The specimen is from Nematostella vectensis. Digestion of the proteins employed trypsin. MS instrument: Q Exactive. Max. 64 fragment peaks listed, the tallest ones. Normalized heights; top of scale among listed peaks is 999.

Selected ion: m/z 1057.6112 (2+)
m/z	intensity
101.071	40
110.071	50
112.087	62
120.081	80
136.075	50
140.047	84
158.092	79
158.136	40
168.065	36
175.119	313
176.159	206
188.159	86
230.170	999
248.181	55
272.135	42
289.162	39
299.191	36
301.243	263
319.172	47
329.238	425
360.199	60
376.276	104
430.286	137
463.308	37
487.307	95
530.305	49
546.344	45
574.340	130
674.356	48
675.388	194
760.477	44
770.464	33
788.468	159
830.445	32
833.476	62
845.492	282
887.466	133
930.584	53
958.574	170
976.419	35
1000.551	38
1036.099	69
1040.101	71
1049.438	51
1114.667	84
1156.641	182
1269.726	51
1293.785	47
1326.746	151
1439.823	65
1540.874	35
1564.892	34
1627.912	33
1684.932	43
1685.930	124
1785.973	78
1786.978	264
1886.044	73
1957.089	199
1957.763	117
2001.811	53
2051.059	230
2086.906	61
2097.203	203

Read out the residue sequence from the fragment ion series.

Since the precursor at m/z 1057.6112 has charge 2+, its neutral mass is 2113.208 Da.

The y ladder begins at 19.018 (water plus a proton) and is read from the C-terminus:
y1 175.119: +156.101 = R
y2 289.162: +114.043 = N
y3 360.199: +71.037 = A
y5 530.305: +170.106 = a mass that would fit A + V, or G + L/I
y7 674.356: +144.051 = a mass that would fit G + S
y(n) 830.445: +156.089 = a mass that would fit R, or G + V
y(n) 887.466: +57.021 = G
y(n) 1000.551: +113.085 = L/I
y(n) 1156.641: +156.090 = a mass that would fit R, or G + V
y(n) 1269.726: +113.085 = L/I
y(n) 1326.746: +57.020 = G
y(n) 1439.823: +113.077 = L/I
y(n) 1540.874: +101.051 = T
y(n) 1627.912: +87.038 = S
y(n) 1684.932: +57.020 = G
y(n) 1785.973: +101.041 = T
Taking the last y ion from MH+ leaves 328.24 = V with the terminal +229.16

Here is the b series, read from the N-terminus and starting from a proton (1.007):
b1 329.238: +328.231 = V with the terminal +229.16
b2 430.286: +101.048 = T
b3 487.307: +57.021 = G
b4 574.340: +87.033 = S
b5 675.388: +101.048 = T
b6 788.468: +113.080 = L/I
b7 845.492: +57.024 = G
b8 958.574: +113.082 = L/I
b(n) 1114.667: +156.093 = a mass that would fit R, or G + V

Putting the steps together: [TMT6plex]-VTGSTLGL(156.093 Da)LG(156.089 Da)(144.051 Da)(170.106 Da)ANR. This is not a full sequence. Any L could be I.

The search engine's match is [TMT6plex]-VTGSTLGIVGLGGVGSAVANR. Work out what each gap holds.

VG weighs 156.090, for the gap of 156.093.
GV weighs 156.090, for the gap of 156.089.
GS weighs 144.053, for the gap of 144.051.
AV weighs 170.106, for the gap of 170.106.
Calculated mass 2113.206 Da; observed 2113.208 Da.

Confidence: 0.99
Peak annotations: immonium R-17 112.09, y1-17 158.09, y1 175.12, tag ion 230.17, y2-17 272.14, y2 289.16, a1 301.24, b1 329.24, y3 360.20, b2 430.29, b3 487.31, y5 530.31, a4 546.34, b4 574.34, y7 674.36, b5 675.39, a6 760.48, b6-18 770.46, b6 788.47, y9 830.45, b7 845.49, y10 887.47, a8 930.58, b8 958.57, y11 1000.55, b10 1114.67, y13 1156.64, y14 1269.73, y15 1326.75, y16 1439.82, y17 1540.87, y18 1627.91, y19 1684.93, y20 1785.97